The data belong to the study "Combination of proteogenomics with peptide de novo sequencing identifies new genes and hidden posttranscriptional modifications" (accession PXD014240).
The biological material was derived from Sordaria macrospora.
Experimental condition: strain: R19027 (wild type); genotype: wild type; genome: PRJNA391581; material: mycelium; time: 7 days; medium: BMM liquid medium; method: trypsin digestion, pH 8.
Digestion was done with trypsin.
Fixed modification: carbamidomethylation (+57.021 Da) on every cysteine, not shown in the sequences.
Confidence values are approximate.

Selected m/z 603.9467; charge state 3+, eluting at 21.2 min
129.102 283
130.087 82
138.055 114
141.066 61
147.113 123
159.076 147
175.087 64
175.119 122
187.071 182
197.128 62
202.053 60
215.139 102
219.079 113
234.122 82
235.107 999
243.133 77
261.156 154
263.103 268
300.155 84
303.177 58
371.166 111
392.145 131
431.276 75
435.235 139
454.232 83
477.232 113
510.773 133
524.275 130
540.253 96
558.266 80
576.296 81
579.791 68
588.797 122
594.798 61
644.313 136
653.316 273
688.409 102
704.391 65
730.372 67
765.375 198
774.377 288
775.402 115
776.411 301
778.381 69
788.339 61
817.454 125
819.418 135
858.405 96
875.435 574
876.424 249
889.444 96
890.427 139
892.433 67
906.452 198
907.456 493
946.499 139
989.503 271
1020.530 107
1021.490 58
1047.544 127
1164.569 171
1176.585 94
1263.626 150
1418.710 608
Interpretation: HTFATM[+15.9949]TEPNTQPYR 90%
Modifications: oxidation on M6
Monoisotopic mass: 1808.8152 Da
Explained intensity: 12%
Bond coverage: 5 of 14
Source protein: Rieske domain-containing protein (SMACR_07575, A0A8S8ZZE5)
Protein positions: 85-99
Order taken from the database: H1-T5, M6-E8, N10-Q12, P13-Y14
Fragment matches:
y1+: 175.12
y3+: 435.24
y6+: 778.38
y7+: 875.44
b5+: 558.27
y7-NH3+: 858.41
b5-H2O+: 540.25
b7-H2O+: 788.34
Looks chimeric with: DFELEETEEEKKQR, 3+, precursor 603.95. Ions: b2+ 263.10, y2+ 303.18, b3+ 392.15, y5+ 688.41, y6+ 817.45, y7+ 946.50, y8+ 1047.54, y9+ 1176.59, y11+ 1418.71